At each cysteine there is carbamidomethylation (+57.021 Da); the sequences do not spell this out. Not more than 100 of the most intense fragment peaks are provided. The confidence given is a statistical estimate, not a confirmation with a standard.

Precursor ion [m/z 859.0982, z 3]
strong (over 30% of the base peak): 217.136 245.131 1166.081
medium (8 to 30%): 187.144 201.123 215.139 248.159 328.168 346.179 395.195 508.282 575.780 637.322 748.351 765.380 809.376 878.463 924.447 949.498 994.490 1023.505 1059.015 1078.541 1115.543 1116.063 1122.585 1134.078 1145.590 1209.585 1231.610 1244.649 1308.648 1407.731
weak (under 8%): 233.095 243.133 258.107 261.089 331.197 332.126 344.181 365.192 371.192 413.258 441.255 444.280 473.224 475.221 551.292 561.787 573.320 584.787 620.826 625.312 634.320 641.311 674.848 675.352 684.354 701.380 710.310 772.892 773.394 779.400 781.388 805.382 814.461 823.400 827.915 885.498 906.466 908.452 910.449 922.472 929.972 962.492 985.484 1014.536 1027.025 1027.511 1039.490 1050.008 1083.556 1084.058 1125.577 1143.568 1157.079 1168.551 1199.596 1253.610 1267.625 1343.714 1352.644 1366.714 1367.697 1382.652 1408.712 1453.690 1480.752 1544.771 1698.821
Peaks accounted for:
y2: 248.159
y3: 395.195
y4: 508.282
y5: 637.322
y6: 765.380
y7: 878.463
y8: 949.498
y9: 1078.541
y10: 1209.585
y11: 1308.648
y12: 1407.731
y13: 1544.771
y13++: 772.892
y16++: 929.972
y17++: 994.490
y18++: 1059.015
y19++: 1115.543
y20++: 1166.081
y21++: 1231.610
b2: 245.131
b3: 346.179
b10: 1168.551
b10++: 584.787
b11: 1267.625
b11++: 634.320
b12: 1366.714
y3-CH4SO: 331.197
y4-CH4SO: 444.280
y5-CH4SO: 573.320
y6-CH4SO: 701.380
y6-NH3: 748.351
y7-CH4SO: 814.461
y8-CH4SO: 885.498
y9-CH4SO: 1014.536
y10-CH4SO: 1145.590
y11-CH4SO: 1244.649
y12-CH4SO: 1343.714
y14-H2O++: 827.915
y17-CH4SO++: 962.492
y17-H2O++: 985.484
y18-CH4SO++: 1027.025
y18-H2O++: 1050.008
y19-CH4SO++: 1083.556
y20-CH4SO++: 1134.078
y20-H2O++: 1157.079
y21-CH4SO++: 1199.596
b3-H2O: 328.168
b4-H2O: 441.255
b10-H2O++: 575.780
b11-H2O++: 625.312
b12-H2O++: 674.848
b14-NH3++: 805.382
a2: 217.136
internal TL-CO: 187.144
internal TL: 215.139
internal MT: 233.095
internal LE: 243.133
internal QE: 258.107
internal ME: 261.089
internal MEA: 332.126
internal TLE: 344.181
internal VQH: 365.192
internal IQE: 371.192
internal TLEE: 473.224
internal MTLE: 475.221
b12-H2O++ M+1: 675.352
y13++ M+1: 773.394
y18-CH4SO++ M+1: 1027.511
y19-CH4SO++ M+1: 1084.058
y19++ M+1: 1116.063
b12 M+1: 1367.697
y12 M+1: 1408.712
First choice: IMTLEESVQHVVMEAIQELM(+15.99)TK, confident
PTMs: oxidation on M20
Formula: C110H187N27O37S3
Monoisotopic mass: 2574.2743 Da
Error: -0.6 ppm
Intensity explained: 84%
From protein: Protein Hook homolog 2 (HOOK2, Q96ED9)
Residues: 135-156
Observed mass: 2574.273 Da

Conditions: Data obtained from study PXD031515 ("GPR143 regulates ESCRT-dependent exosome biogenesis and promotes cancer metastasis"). Biological source: Homo sapiens. For these measurements the instrument was Q Exactive.